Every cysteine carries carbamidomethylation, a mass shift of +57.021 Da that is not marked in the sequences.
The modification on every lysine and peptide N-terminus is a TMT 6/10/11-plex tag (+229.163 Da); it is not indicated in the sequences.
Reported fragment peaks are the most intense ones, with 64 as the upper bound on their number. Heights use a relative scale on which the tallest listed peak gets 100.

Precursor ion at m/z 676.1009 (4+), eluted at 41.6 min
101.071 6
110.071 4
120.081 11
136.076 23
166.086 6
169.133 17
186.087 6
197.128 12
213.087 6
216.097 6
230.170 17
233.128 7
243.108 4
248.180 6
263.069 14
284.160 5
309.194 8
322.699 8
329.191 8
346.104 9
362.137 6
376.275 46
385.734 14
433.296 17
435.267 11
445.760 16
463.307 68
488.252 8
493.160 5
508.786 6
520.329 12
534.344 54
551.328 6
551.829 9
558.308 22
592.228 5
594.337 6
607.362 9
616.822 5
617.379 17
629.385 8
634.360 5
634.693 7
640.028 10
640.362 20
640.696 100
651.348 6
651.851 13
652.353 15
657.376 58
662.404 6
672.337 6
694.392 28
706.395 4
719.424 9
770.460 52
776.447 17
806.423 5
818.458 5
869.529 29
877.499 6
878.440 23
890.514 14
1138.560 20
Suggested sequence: DVNVLVM(+15.99)DTEVYSNTGGQASK (prob. 0.99)
PTMs: oxidation on M7 | Precursor mass error: +2.3 ppm | Bonds covered: 11 of 20 | Species: Oceanidesulfovibrio marinus | Observed mass: 2700.374 Da | Order taken from the database: D1-N3, M7-N14
Annotation: 101.071 is Q immonium; 136.076 is Y immonium; 186.087 is GQ internal; 216.097 is NT internal; 230.170 is cleaved tag; 243.108 is GGQ internal; 263.069 is M(+15.99)D internal; 322.699 is y4-H2O^2; 362.137 is VM(+15.99)D internal; 376.275 is y1; 463.307 is y2; 493.160 is M(+15.99)DTE internal; 534.344 is y3; 558.308 is b3; 629.385 is a4; 657.376 is b4; 662.404 is y4; 719.424 is y5; 770.460 is b5; 776.447 is y6; 869.529 is b6; 877.499 is y7

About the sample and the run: This sample is of Oceanidesulfovibrio marinus origin. Experimental condition: run type: fraction series; strain: CS1; material: cells. The proteins underwent trypsin digestion. Fragmentation: HCD; instrument: Q Exactive Plus.